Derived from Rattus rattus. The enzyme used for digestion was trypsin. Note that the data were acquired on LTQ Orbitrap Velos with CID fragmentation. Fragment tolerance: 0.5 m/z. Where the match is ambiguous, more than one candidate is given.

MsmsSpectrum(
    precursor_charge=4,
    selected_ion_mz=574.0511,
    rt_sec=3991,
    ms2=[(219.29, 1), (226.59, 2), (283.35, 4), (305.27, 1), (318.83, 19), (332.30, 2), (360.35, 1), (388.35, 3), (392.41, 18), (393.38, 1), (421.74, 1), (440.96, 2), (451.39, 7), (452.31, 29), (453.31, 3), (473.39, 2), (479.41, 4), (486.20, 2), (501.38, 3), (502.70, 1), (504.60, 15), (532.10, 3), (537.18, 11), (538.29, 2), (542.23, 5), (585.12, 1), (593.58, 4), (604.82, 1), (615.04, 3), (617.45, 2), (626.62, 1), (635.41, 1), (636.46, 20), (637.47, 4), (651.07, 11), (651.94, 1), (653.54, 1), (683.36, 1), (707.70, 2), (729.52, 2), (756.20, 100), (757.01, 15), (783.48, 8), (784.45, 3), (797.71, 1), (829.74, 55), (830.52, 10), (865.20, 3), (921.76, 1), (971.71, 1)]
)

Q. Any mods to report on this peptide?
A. Yes. Present: an iTRAQ 8-plex tag on the N-terminus, oxidation on M1 and oxidation on M4.

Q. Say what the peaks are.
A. y8++ 479.41 | y9++ 537.18 | y10++ 593.58 | y11++ 651.07 | y12++ 707.70 | y13++ 756.20 | y13+++ 504.60 | y14++ 829.74 | y15++ 865.20 | y16+++ 615.04 | b1 452.31 | b2++ 283.35 | b3 636.46 | b3++ 318.83 | b4 783.48 | b4++ 392.41 | b1 isotope 453.31 | b3 isotope 637.47 | b4 isotope 784.45

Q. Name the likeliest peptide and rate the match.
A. [iTRAQ8plex]-M[Oxidation]LAM[Oxidation]PLDLDALSPEERR
Est. probability: 0.99

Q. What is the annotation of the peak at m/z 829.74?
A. Peak m/z 829.74 -> y14++: the last 14 residues (MPLDLDALSPEERR), charge 2+.

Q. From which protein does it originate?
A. Mitochondrial ribosomal protein L55 (Predicted), isoform CRA_a (Mrpl55, A6HEY4, Rattus norvegicus), residues 80 to 96.

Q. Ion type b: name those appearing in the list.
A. b1, b2, b3 and b4.

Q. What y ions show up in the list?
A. y8, y9, y10, y11, y12, y13, y14, y15 and y16.